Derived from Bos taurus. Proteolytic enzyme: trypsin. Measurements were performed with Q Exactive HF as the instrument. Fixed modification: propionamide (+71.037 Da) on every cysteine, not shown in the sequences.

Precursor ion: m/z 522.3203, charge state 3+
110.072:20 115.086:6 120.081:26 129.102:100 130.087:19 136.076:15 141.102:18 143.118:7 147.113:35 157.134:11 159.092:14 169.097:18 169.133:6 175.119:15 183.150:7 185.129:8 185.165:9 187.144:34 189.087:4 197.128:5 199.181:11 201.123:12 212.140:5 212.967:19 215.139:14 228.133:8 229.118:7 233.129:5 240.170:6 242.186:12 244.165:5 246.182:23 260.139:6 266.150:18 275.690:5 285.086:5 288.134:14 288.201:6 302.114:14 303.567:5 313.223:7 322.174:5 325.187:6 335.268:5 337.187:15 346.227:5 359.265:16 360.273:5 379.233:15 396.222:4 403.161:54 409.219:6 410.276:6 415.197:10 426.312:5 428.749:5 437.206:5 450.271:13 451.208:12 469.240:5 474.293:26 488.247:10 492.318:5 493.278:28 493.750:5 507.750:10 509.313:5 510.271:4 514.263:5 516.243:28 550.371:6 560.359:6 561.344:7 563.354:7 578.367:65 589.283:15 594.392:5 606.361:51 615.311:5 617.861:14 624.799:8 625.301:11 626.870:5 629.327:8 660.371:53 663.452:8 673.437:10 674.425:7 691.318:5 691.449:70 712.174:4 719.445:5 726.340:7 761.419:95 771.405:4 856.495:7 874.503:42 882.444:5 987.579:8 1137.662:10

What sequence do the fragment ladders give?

Precursor m/z 522.3203, charge 3+, neutral mass 1563.939 Da.

y series, read from the C-terminus, starting from water plus a proton (19.018):
y1 147.113: +128.095 = K
y2 246.182: +99.069 = V
y3 359.265: +113.083 = L/I
y4 474.293: +115.028 = D
y5 660.371: +186.078 = W
y6 761.419: +101.048 = T
y7 874.503: +113.084 = L/I
y8 987.579: +113.076 = L/I
Step from the last y ion to MH+: 577.37 = unidentified residues

In the b series, reading runs from the N-terminus and begins at a proton (1.007):
b2 242.186: +241.179 = a gap, perhaps K + L/I
b3 313.223: +71.037 = A
b4 410.276: +97.053 = P
b6 578.367: +168.091 = a gap, perhaps A + P
b7 691.449: +113.082 = L/I

These singly charged ions give only part of the sequence: [241.179]AP[168.091]LLTWDLVK. Leu and Ile weigh the same, so both are written L.

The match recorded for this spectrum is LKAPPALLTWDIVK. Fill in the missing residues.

LK weighs 241.179, for the gap of 241.179.
PA weighs 168.090, for the gap of 168.091.
Calculated mass 1563.939 Da; observed 1563.939 Da.

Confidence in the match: 0.99
Annotation:
y1-H2O	129.102
y1-NH3	130.087
y1	147.113
Imm-W	159.092
b4-NH3++	197.128
b2	242.186
y2	246.182
internal-APP	266.150
b3	313.223
y5-NH3++	322.174
internal-APPA	337.187
b7++	346.227
y3	359.265
internal-PPAL	379.233
internal-TWD	403.161
b4	410.276
internal-WDI	415.197
y7-H2O++	428.749
y4	474.293
internal-PPALL	492.318
internal-WDIV	514.263
internal-LTWD	516.243
a6	550.371
b6-H2O	560.359
b6-NH3	561.344
b6	578.367
y11-H2O++	617.861
y11++	626.870
y5	660.371
a7	663.452
b7-H2O	673.437
b7-NH3	674.425
b7	691.449
y6	761.419
y7-H2O	856.495
y7	874.503
y8	987.579
y10-H2O	1137.662